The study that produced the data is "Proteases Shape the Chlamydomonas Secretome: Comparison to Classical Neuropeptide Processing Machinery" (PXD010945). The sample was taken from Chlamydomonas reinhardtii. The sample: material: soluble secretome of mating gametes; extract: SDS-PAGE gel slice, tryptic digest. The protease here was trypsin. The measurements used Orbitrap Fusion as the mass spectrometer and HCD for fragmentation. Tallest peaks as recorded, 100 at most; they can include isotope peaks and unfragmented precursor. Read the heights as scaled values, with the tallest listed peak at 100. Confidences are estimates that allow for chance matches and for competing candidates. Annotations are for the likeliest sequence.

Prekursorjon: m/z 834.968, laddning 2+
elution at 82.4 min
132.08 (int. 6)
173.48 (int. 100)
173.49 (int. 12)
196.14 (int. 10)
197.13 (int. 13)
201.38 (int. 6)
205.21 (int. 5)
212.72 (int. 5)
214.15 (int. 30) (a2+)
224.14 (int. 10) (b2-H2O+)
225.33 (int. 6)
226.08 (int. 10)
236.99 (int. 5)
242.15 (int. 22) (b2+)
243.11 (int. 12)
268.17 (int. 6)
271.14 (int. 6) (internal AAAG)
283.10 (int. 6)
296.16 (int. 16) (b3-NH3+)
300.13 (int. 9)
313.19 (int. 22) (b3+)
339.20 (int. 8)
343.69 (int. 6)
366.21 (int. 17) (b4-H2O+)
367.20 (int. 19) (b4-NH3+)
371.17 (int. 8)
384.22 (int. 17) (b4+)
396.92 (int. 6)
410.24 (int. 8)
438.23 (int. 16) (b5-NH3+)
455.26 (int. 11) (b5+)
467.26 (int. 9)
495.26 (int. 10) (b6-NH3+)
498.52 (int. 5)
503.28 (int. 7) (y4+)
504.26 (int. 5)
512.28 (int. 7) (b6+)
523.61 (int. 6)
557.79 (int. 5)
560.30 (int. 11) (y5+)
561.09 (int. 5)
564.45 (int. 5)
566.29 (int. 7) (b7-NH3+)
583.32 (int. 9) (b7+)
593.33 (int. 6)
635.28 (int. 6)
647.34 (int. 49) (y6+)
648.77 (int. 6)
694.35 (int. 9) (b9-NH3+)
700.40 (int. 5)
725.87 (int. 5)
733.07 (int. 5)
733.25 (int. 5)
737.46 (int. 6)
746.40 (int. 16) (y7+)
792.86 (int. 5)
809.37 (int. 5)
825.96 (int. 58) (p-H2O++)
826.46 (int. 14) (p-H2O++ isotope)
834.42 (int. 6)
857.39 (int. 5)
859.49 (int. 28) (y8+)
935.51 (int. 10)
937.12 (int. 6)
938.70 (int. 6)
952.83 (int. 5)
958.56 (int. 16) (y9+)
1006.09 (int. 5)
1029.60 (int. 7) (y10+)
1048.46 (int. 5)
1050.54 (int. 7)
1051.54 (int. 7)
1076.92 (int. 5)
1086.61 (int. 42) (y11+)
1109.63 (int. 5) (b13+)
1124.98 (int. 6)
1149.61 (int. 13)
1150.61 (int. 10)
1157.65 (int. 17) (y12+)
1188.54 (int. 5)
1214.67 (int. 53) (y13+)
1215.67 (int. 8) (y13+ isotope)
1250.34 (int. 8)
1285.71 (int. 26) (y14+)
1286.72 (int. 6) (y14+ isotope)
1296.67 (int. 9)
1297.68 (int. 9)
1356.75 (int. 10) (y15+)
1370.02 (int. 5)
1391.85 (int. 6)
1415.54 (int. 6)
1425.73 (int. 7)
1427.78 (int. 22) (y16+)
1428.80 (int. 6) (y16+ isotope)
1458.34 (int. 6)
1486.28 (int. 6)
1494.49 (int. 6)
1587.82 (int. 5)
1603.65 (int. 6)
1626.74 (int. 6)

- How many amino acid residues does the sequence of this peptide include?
  The peptide is 18 residues long.

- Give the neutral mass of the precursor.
  1667.921 Da, found by subtracting 1.00728 from the m/z and multiplying the difference by 2.

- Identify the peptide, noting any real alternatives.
  #1 QLAAAGAGAVLVSGNELK [99%]

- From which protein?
  diaminopimelate decarboxylase (CHLRE_01g050100v5, A8HNC0), residues 128 to 145.

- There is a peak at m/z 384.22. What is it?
  Peak at m/z 384.22, assigned b4+: the first 4 residues (QLAA), charge 1+.

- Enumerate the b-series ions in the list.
  b2, b3, b4, b5, b6, b7 and b13.

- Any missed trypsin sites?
  No, none.